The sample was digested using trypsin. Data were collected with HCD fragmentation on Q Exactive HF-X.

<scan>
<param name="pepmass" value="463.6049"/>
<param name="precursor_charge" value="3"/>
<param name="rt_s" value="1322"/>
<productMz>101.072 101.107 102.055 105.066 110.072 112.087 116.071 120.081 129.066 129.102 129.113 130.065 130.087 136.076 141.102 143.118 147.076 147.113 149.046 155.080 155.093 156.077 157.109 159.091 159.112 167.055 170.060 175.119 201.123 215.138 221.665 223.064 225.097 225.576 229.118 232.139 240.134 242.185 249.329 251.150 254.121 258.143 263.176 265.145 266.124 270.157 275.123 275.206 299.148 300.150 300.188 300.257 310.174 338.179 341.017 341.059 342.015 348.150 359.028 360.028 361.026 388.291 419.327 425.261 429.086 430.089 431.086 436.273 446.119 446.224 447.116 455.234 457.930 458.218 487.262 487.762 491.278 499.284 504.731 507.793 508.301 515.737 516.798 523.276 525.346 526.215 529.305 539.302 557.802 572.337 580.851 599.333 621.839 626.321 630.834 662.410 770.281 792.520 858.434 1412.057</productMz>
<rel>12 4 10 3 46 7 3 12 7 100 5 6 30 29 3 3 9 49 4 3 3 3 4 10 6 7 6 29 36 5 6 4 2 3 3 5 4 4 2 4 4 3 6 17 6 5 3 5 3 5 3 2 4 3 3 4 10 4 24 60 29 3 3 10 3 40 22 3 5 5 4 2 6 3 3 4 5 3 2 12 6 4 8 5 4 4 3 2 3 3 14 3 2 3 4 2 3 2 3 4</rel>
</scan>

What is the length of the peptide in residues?
The peptide is 11 residues long.

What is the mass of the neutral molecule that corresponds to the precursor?
It is 1387.793 Da, since (m/z − 1.00728) × 3 gives that value.

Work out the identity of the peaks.
* 129.102 = y1-H2O
* 147.113 = y1
* 110.072 = imm H
* 201.123 = a2
* 130.087 = y1-NH3
* 580.851 = y9++
* 101.072 = imm Q
* 507.793 = y8-H2O++
* 102.055 = imm E
* 425.261 = y10+++
* 516.798 = y8++
* 457.930 = p-NH3+++
* 263.176 = y4++
* 275.206 = y2
* 101.107 = imm K
* 525.346 = y4
* 599.333 = b5
* 388.291 = y3
* 499.284 = internal-KEIQ
* 229.118 = b2
* 557.802 = b9++
* 572.337 = y9-NH3++
* 662.410 = y5

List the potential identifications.
1. DLKEIQHHLKK: firm, 99%